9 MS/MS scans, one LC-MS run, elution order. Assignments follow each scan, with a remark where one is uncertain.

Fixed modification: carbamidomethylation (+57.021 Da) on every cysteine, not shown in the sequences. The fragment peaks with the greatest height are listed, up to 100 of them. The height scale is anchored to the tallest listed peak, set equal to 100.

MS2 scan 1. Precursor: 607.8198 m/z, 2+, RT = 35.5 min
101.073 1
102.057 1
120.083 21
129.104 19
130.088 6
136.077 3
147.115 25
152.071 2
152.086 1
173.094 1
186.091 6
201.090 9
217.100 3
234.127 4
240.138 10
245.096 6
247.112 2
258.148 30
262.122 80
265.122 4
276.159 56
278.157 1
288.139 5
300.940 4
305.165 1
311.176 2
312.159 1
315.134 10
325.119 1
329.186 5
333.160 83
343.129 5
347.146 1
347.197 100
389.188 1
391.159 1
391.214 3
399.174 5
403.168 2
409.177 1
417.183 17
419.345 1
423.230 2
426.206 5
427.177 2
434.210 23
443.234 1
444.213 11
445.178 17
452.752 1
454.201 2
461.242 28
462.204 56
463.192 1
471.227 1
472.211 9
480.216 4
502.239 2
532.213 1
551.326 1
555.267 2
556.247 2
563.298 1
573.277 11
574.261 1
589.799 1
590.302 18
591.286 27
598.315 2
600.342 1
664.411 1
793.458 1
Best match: EYQEIKFEK isolated at M+1, high, 99%
Modified residues: none
Organism: Brochothrix thermosphacta
Assignments: 147.115 is y1 +K, 276.159 is y2 +E, 423.230 is y3 +F, 551.326 is y4 +K, 664.411 is y5 +I, 793.458 is y6 +E, 129.104 is y1-H2O, 130.088 is y1-NH3, 258.148 is y2-H2O, 452.752 is y7-NH3(2+), 403.168 is b3-H2O, 532.213 is b4-H2O, 102.057 is a1, 265.122 is a2, 598.315 is parent-H2O(2+), 101.073 is Imm-Q, 120.083 is Imm-F, 136.077 is Imm-Y

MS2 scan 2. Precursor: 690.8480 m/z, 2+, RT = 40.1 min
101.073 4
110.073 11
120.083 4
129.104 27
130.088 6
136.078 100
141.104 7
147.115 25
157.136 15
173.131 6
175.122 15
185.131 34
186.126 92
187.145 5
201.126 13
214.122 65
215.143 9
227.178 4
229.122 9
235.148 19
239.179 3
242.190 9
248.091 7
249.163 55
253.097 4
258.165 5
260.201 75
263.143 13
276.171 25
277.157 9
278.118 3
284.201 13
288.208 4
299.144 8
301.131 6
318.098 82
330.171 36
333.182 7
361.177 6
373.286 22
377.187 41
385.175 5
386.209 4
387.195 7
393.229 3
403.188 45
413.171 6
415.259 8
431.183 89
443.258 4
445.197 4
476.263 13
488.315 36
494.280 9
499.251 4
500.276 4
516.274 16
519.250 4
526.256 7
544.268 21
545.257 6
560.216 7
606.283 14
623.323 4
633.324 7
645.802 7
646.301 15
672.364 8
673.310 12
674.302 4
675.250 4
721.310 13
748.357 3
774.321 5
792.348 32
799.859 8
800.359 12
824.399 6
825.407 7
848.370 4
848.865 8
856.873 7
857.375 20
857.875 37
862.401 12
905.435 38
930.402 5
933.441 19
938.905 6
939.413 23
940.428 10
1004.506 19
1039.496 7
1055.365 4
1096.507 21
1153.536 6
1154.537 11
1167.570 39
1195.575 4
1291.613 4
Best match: ALVYANDSEEIR isolated at M+1, fairly high, 85%; or something unlisted, very low, 15%
Modified residues: none
Organism: Brochothrix thermosphacta
Assignments: 175.122 is y1 +R, 288.208 is y2 +I, 633.324 is y5 +SEE, 748.357 is y6 +D, 862.401 is y7 +N, 933.441 is y8 +A, 1096.507 is y9 +Y, 1195.575 is y10 +V, 185.131 is b2 +AL, 284.201 is b3 +V, 157.136 is a2, 136.078 is Imm-Y

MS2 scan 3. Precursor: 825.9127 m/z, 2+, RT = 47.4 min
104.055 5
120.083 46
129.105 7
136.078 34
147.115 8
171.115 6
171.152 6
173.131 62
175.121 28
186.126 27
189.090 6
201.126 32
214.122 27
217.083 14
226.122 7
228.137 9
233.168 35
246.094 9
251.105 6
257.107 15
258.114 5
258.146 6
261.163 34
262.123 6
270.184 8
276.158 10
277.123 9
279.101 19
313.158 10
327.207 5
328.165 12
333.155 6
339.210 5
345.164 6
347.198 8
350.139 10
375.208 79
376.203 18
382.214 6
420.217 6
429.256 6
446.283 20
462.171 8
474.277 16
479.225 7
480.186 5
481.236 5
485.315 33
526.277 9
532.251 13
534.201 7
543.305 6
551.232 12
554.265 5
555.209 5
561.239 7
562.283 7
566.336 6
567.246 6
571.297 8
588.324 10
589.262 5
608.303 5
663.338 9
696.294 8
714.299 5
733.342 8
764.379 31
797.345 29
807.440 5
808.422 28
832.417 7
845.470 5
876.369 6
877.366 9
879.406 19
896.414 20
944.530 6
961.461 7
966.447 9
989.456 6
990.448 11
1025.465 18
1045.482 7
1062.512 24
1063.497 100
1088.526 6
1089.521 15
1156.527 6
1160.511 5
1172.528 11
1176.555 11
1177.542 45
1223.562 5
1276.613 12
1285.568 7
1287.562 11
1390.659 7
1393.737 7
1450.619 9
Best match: FLNVNPSN[Deamidated]TTWSNR, high, 99%
Modified residues: deamidation on N8
Mass error: +18.8 ppm
Organism: Brochothrix thermosphacta
Assignments: 175.121 is y1 +R, 376.203 is y3 +SN, 562.283 is y4 +W, 663.338 is y5 +T, 764.379 is y6 +T, 879.406 is y7 +N[Deamidated], 966.447 is y8 +S, 1063.497 is y9 +P, 532.251 is y9(2+), 1177.542 is y10 +N, 1276.613 is y11 +V, 1390.659 is y12 +N, 261.163 is b2 +FL, 375.208 is b3 +N, 474.277 is b4 +V, 588.324 is b5 +N, 1045.482 is y9-H2O, 1160.511 is y10-NH3, 571.297 is b5-NH3, 233.168 is a2, 446.283 is a4, 327.207 is int(LNV), 328.165 is int(NVN), 120.083 is Imm-F

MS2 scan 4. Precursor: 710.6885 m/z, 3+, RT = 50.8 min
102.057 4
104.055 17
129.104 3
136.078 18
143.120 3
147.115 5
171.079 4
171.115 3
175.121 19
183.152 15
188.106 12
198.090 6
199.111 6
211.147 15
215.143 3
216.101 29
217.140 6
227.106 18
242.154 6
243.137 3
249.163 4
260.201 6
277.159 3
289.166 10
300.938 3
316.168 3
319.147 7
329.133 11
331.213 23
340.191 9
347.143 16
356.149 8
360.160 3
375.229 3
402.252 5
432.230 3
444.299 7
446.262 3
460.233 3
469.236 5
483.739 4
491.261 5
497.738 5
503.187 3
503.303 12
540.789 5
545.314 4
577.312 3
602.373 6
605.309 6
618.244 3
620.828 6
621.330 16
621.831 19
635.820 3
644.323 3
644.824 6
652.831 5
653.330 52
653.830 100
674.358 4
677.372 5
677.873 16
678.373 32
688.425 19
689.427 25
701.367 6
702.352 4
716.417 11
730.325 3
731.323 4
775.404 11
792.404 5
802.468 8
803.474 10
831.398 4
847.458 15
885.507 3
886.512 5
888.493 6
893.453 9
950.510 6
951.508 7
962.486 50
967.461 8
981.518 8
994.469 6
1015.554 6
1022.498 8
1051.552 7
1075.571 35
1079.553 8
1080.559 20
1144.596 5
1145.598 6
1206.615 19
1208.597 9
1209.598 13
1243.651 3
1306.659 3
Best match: TM[Oxidation]DKLPEYLETNTMADLK isolated at M+1, fairly high, 90%
Modified residues: oxidation on M2
Assignments: 147.115 is y1 +K, 260.201 is y2 +L, 375.229 is y3 +D, 577.312 is y5 +MA, 792.404 is y7 +NT, 893.453 is y8 +T, 1022.498 is y9 +E, 605.309 is b5, 831.398 is b7 +PE, 994.469 is b8 +Y, 497.738 is b8(2+), 129.104 is y1-H2O, 102.057 is Imm-E, 104.055 is Imm-M, 136.078 is Imm-Y

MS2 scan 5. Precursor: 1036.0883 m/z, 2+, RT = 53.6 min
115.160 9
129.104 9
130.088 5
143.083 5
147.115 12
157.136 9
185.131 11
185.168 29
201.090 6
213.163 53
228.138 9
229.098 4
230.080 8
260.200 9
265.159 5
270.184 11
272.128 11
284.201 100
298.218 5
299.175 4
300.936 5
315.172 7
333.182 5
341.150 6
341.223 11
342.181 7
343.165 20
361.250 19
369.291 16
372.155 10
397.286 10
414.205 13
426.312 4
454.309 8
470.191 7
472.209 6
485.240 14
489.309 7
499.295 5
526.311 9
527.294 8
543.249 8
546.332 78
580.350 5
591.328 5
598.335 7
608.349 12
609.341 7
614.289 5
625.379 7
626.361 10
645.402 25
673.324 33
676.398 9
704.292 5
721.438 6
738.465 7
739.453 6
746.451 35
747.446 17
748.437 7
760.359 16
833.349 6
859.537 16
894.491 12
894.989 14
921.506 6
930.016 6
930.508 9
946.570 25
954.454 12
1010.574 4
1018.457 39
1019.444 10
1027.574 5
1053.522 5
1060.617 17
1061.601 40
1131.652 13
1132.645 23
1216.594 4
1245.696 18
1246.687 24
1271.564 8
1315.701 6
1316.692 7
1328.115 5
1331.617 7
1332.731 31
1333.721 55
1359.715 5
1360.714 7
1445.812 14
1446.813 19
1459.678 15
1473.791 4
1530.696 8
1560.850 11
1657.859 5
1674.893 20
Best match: LVALNNLSNAN[Deamidated]SLTVGQTLK, medium, 70%; or LVALNNLSN[Deamidated]ANSLTVGQTLK, very low, 20%; or LVALNN[Deamidated]LSNANSLTVGQTLK, very low, 5%
Positional isomers that this scan does not fully resolve.
Assignments for the first candidate: 147.115 is y1 +K, 260.200 is y2 +L, 361.250 is y3 +T, 489.309 is y4 +Q, 546.332 is y5 +G, 645.402 is y6 +V, 746.451 is y7 +T, 859.537 is y8 +L, 946.570 is y9 +S, 1061.601 is y10 +N[Deamidated], 1132.645 is y11 +A, 1246.687 is y12 +N, 1333.721 is y13 +S, 1446.813 is y14 +L, 1560.850 is y15 +N, 1674.893 is y16 +N, 894.491 is y17(2+) +L, 930.016 is y18(2+) +A, 213.163 is b2 +LV, 284.201 is b3 +A, 397.286 is b4 +L, 625.379 is b6 +NN, 738.465 is b7 +L, 1010.574 is b10 +SNA, 129.104 is y1-H2O, 130.088 is y1-NH3, 1315.701 is y13-H2O, 1316.692 is y13-NH3, 1657.859 is y16-NH3, 921.506 is y18-NH3(2+), 608.349 is b6-NH3, 721.438 is b7-NH3, 185.168 is a2, 369.291 is a4, 1027.574 is parent-NH3(2+), 157.136 is int(AL-CO), 185.131 is int(AL), 228.138 is int(LN), 229.098 is int(NN), 299.175 is int(ALN), 315.172 is int(NLS), 342.181 is int(LNN), 894.989 is y17(2+) 13C

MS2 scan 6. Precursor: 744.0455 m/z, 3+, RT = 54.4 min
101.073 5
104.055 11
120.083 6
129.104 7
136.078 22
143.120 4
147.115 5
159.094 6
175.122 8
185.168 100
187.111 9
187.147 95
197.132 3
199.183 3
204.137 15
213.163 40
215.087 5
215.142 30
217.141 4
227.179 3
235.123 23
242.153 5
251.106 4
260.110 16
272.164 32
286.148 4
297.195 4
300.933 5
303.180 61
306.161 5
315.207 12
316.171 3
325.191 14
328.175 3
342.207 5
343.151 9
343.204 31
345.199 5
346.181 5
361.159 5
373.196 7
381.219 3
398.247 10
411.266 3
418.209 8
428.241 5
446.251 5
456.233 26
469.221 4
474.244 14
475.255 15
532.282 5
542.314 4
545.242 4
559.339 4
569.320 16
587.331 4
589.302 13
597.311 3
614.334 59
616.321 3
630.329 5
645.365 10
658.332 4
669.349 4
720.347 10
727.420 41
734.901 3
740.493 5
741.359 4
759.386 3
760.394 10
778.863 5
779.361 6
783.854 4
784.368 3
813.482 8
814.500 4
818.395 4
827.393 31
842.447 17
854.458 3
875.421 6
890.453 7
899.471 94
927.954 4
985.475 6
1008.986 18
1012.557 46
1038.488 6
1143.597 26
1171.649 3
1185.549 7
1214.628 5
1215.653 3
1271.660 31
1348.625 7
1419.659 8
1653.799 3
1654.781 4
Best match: LVYSIPHAYFYDDGIGDVGK isolated at M+1, high, 99%
Modified residues: none
Organism: Brochothrix thermosphacta
Assignments: 147.115 is y1 +K, 204.137 is y2 +G, 475.255 is y5 +GDV, 645.365 is y7 +GI, 760.394 is y8 +D, 875.421 is y9 +D, 1038.488 is y10 +Y, 1185.549 is y11 +F, 1348.625 is y12 +Y, 1419.659 is y13 +A, 778.863 is y14(2+) +H, 827.393 is y15(2+) +P, 1008.986 is y18(2+) +YSI, 213.163 is b2 +LV, 129.104 is y1-H2O, 187.111 is y2-NH3, 818.395 is y15-H2O(2+), 185.168 is a2, 306.161 is int(PHA), 779.361 is int(PHAYFY), 120.083 is Imm-F, 136.078 is Imm-Y

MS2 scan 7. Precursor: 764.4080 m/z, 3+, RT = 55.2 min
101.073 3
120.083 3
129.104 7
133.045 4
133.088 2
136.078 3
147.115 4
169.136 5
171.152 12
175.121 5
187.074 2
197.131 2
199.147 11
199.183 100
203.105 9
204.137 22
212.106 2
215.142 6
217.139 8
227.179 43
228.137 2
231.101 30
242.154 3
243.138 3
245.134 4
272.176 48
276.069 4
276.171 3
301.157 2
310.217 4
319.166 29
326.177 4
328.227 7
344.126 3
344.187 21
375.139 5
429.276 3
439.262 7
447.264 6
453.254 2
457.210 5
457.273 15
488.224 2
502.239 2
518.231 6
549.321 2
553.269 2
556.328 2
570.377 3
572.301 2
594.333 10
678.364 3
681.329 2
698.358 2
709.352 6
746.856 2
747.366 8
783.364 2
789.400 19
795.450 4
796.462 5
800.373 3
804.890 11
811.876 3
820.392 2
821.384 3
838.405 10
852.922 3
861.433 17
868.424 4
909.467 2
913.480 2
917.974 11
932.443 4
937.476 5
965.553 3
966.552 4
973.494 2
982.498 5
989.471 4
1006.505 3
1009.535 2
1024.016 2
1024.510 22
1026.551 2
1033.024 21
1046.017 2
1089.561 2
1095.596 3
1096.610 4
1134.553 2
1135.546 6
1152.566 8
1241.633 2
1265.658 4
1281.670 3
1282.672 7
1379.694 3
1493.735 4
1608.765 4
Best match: IITEIIDNNLQSVEDFKN[Deamidated]GK, high, 99%
Modified residues: deamidation on N18
Mass error: +14.4 ppm
Organism: Brochothrix thermosphacta
Assignments: 147.115 is y1 +K, 204.137 is y2 +G, 319.166 is y3 +N[Deamidated], 447.264 is y4 +K, 594.333 is y5 +F, 838.405 is y7 +ED, 937.476 is y8 +V, 1024.510 is y9 +S, 1152.566 is y10 +Q, 1265.658 is y11 +L, 1379.694 is y12 +N, 1493.735 is y13 +N, 1608.765 is y14 +D, 804.890 is y14(2+), 861.433 is y15(2+) +I, 917.974 is y16(2+) +I, 982.498 is y17(2+) +E, 1033.024 is y18(2+) +T, 1089.561 is y19(2+) +I, 227.179 is b2 +II, 328.227 is b3 +T, 457.273 is b4 +E, 129.104 is y1-H2O, 301.157 is y3-H2O, 820.392 is y7-H2O, 821.384 is y7-NH3, 1006.505 is y9-H2O, 1134.553 is y10-H2O, 1135.546 is y10-NH3, 852.922 is y15-NH3(2+), 909.467 is y16-NH3(2+), 973.494 is y17-H2O(2+), 1024.016 is y18-H2O(2+), 310.217 is b3-H2O, 439.262 is b4-H2O, 1009.535 is b9-NH3, 199.183 is a2, 429.276 is a4, 197.131 is int(IT-H2O), 203.105 is int(TE-CO), 215.142 is int(IT), 228.137 is int(NL), 231.101 is int(TE), 242.154 is int(LQ), 243.138 is int(EI), 326.177 is int(ITE-H2O), 344.126 is int(DNN), 344.187 is int(ITE), 457.210 is int(IDNN), 101.073 is Imm-Q, 120.083 is Imm-F

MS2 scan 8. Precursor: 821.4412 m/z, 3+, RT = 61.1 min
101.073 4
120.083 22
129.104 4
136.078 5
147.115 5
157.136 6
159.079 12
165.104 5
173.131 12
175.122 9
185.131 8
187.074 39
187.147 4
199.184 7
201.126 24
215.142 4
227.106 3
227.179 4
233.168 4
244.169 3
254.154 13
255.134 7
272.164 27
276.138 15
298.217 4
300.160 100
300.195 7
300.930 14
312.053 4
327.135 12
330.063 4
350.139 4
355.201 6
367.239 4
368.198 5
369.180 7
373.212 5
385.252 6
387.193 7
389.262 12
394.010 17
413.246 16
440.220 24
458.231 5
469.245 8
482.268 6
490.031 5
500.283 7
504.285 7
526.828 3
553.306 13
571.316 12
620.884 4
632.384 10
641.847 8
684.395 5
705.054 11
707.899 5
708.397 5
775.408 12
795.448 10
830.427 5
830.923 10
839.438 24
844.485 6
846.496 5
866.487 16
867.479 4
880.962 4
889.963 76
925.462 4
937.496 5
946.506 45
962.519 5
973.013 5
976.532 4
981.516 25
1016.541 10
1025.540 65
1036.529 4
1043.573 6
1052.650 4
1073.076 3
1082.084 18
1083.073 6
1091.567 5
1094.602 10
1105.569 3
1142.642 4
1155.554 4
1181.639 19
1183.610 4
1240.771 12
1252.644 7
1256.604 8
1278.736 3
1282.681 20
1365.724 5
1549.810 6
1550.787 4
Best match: DALLSALTQN[Ammonia-loss]GITSIDAYKDTLR, medium, 70%; or something unlisted, very low, 30%
Assignments: 175.122 is y1 +R, 504.285 is y4 +DTL, 632.384 is y5 +K, 795.448 is y6 +Y, 866.487 is y7 +A, 981.516 is y8 +D, 1094.602 is y9 +I, 1181.639 is y10 +S, 1282.681 is y11 +T, 641.847 is y11(2+), 1549.810 is y14 +N[Ammonia-loss]GI, 775.408 is y14(2+), 839.438 is y15(2+) +Q, 889.963 is y16(2+) +T, 946.506 is y17(2+) +L, 1025.540 is y19(2+) +SA, 1082.084 is y20(2+) +L, 187.074 is b2 +DA, 300.160 is b3 +L, 413.246 is b4 +L, 500.283 is b5 +S, 571.316 is b6 +A, 830.427 is y15-H2O(2+), 830.923 is y15-NH3(2+), 880.962 is y16-H2O(2+), 937.496 is y17-H2O(2+), 973.013 is y18-H2O(2+), 1016.541 is y19-H2O(2+), 1073.076 is y20-H2O(2+), 482.268 is b5-H2O, 553.306 is b6-H2O, 159.079 is a2, 272.164 is a3, 385.252 is a4, 157.136 is int(AL-CO), 173.131 is int(LS-CO), 185.131 is int(AL), 187.147 is int(LT-CO), 199.184 is int(LL-CO), 201.126 is int(LS), 215.142 is int(LT), 227.179 is int(LL), 298.217 is int(ALL), 327.135 is int(TQN[Ammonia-loss]), 350.139 is int(DAY), 369.180 is int(N[Ammonia-loss]GIT), 373.212 is int(SALT), 387.193 is int(SIDA), 440.220 is int(LTQN[Ammonia-loss]), 101.073 is Imm-Q, 136.078 is Imm-Y

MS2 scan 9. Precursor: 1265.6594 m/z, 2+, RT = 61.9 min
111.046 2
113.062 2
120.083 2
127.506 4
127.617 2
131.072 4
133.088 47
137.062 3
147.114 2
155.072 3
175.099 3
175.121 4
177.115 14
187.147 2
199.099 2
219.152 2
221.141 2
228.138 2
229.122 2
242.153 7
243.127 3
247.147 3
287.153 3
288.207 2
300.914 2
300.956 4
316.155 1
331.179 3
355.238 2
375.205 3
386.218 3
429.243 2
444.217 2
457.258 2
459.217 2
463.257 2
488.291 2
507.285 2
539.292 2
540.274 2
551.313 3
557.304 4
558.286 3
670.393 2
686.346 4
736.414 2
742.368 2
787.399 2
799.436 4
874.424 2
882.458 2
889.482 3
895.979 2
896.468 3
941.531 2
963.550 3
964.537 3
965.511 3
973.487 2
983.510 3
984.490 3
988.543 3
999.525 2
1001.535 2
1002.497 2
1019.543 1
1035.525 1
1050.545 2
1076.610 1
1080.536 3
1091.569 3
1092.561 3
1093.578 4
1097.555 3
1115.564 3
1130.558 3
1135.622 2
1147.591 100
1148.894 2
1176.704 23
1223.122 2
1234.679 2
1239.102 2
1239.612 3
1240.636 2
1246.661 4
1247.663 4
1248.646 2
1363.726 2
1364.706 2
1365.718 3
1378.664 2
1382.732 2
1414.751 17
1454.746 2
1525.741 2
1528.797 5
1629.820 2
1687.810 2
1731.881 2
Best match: IQISDLETTNPAVPPNFCMILR isolated at M+1, high, 99%
Modified residues: only the fixed ones
Organism: Brochothrix thermosphacta
Assignments: 175.121 is y1 +R, 288.207 is y2 +L, 1050.545 is y8, 1147.591 is y9 +P, 1246.661 is y10 +V, 1414.751 is y12 +PA, 1528.797 is y13 +N, 242.153 is b2 +IQ, 355.238 is b3 +I, 557.304 is b5 +SD, 670.393 is b6 +L, 799.436 is b7 +E, 1001.535 is b9 +TT, 1115.564 is b10 +N, 1382.732 is b13 +PAV, 1130.558 is y9-NH3, 1035.525 is y18-H2O(2+), 539.292 is b5-H2O, 540.274 is b5-NH3, 983.510 is b9-H2O, 1097.555 is b10-H2O, 1365.718 is b13-NH3, 229.122 is int(DL), 316.155 is int(ISD), 429.243 is int(ISDL), 444.217 is int(QISD), 459.217 is int(DLET), 120.083 is Imm-F, 1247.663 is y10 13C

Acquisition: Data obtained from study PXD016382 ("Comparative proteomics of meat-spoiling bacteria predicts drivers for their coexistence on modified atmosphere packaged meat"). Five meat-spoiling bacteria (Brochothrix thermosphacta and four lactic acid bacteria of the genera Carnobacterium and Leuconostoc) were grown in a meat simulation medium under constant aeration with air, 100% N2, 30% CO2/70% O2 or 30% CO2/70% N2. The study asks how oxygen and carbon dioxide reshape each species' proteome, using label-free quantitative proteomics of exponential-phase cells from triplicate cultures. Recorded for this sample: material: bacterial cells; medium: meat simulation medium; time: exponential growth phase. The digest was prepared with trypsin. Acquisition details: instrument Q Exactive HF-X, fragmentation HCD.